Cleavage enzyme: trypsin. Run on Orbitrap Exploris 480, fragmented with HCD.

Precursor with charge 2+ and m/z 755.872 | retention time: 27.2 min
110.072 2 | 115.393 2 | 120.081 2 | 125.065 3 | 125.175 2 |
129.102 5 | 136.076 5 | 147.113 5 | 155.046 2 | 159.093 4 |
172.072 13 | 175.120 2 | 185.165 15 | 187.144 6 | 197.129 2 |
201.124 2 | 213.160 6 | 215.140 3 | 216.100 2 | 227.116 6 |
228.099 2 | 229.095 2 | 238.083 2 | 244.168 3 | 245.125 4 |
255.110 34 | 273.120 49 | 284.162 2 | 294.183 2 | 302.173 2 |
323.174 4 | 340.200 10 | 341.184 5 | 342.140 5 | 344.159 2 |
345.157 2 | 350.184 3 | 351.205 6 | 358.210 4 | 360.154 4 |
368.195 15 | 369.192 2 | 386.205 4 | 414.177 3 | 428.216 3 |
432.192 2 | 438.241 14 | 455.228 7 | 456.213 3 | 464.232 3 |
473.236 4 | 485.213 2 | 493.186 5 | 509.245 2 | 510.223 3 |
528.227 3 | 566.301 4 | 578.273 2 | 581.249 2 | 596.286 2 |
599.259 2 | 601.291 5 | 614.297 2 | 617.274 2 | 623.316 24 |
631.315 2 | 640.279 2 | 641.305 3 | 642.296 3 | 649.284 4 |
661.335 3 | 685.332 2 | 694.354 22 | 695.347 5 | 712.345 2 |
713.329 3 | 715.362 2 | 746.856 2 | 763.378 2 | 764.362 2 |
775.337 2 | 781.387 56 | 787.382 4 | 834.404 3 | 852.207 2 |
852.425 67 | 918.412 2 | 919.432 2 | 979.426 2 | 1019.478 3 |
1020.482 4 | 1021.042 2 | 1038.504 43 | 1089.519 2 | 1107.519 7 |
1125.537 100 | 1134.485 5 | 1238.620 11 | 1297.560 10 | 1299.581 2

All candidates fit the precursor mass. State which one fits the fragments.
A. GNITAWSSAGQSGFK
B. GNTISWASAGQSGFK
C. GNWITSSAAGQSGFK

Select B (GNTISWASAGQSGFK). How many b and y ions match? 11 for A, 16 for B and 9 for C.

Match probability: 99%
Peak assignments: 120.081 is Imm-F, 129.102 is y1-H2O+, 147.113 is y1+, 155.046 is b2-NH3+, 159.093 is Imm-W, 172.072 is b2+, 187.144 is int. TI-CO, 197.129 is int. TI-H2O, 201.124 is int. IS, 215.140 is int. TI, 216.100 is int. NT, 245.125 is a3+, 255.110 is b3-H2O+, 273.120 is b3+, 284.162 is int. TIS-H2O, 294.183 is y2+, 302.173 is int. TIS, 344.159 is int. SAGQ, 345.157 is int. SWA, 351.205 is y3+, 358.210 is a4+, 368.195 is b4-H2O+, 386.205 is b4+, 432.192 is int. SWAS, 438.241 is y4+, 455.228 is b5-H2O+, 456.213 is b5-NH3+, 473.236 is b5+, 566.301 is y5+, 623.316 is y6+, 641.305 is b6-H2O+, 642.296 is b6-NH3+, 661.335 is y13-H2O++, 694.354 is y7+, 712.345 is b7-H2O+, 713.329 is b7-NH3+, 763.378 is y8-H2O+, 764.362 is y8-NH3+, 781.387 is y8+, 852.425 is y9+, 1038.504 is y10+, 1107.519 is y11-H2O+, 1125.537 is y11+, 1238.620 is y12+